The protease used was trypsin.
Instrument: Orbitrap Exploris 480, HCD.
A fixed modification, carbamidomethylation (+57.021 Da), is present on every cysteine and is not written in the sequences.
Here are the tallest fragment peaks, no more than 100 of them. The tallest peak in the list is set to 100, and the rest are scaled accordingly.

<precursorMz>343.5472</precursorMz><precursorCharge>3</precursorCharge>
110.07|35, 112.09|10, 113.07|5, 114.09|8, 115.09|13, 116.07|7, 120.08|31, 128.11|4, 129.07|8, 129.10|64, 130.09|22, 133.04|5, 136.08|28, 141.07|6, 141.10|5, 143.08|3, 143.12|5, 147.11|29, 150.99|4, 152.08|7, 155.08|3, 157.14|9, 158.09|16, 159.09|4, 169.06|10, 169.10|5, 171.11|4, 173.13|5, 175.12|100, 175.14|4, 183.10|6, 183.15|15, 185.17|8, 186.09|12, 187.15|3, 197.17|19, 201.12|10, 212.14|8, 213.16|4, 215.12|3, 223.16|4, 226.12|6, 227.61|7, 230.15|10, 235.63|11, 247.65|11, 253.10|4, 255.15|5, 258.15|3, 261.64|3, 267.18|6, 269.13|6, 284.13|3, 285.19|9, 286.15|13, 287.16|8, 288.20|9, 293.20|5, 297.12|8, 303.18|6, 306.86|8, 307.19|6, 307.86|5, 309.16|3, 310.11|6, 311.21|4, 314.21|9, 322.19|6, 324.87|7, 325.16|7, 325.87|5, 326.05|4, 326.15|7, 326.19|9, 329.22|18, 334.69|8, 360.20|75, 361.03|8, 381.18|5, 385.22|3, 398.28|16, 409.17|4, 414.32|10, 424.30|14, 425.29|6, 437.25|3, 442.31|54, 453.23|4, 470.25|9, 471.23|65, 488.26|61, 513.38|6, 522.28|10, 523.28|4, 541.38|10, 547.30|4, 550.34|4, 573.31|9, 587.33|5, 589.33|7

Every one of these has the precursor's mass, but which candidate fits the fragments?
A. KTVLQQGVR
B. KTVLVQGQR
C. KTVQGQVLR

Result: B, KTVLVQGQR.

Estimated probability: 0.99
Peak assignments: y1 = 175.12, y3 = 360.20, y4-NH3 = 471.23, y4 = 488.26, b4 = 442.31, b3 = 329.22, y1-NH3 = 158.09, b4-H2O = 424.30, y2-NH3 = 286.15, imm(R-NH3) = 112.09, b2 = 230.15, int. TVL = 314.21, b2-H2O = 212.14, y2 = 303.18, y5 = 587.33, b3-H2O = 311.21